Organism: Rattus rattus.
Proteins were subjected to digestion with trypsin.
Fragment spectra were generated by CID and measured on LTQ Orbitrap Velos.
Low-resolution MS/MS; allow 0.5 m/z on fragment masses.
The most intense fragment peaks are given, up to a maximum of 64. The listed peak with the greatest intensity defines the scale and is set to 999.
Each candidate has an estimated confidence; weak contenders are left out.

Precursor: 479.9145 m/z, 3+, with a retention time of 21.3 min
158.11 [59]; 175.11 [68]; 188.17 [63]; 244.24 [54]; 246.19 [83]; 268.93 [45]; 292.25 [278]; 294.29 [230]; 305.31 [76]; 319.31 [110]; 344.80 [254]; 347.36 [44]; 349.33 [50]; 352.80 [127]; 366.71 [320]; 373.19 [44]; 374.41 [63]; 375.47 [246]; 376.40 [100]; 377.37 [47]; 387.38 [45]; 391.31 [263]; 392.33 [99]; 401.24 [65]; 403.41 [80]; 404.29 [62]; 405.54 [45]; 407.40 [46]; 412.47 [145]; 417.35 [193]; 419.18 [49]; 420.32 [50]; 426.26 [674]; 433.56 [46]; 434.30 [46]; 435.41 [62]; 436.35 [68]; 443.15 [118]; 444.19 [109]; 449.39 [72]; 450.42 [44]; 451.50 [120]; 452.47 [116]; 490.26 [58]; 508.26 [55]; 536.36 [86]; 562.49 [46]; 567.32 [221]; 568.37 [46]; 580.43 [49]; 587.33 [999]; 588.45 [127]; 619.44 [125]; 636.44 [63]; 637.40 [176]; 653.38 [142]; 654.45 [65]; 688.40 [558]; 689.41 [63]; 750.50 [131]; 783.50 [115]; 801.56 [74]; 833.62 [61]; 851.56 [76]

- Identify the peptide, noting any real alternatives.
  [iTRAQ8plex]-C[Carbamidomethyl]ATITPDEAR (high, 99%)

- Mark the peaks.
  158.11 = y1-NH3, 175.11 = y1, 188.17 = y3++, 246.19 = y2, 294.29 = y5++, 344.80 = y6++, 401.24 = y7++, 417.35 = b5-H2O++, 426.26 = b5++, 490.26 = y4, 508.26 = a2, 536.36 = b2, 587.33 = y5, 588.45 = y5 13C, 619.44 = b3-H2O, 637.40 = b3, 688.40 = y6, 689.41 = y6 13C, 750.50 = b4, 783.50 = y7-H2O, 801.56 = y7, 851.56 = b5

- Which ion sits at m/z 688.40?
  m/z 688.40 is identified as y6, representing the last 6 residues (TPDEAR), charge 1+.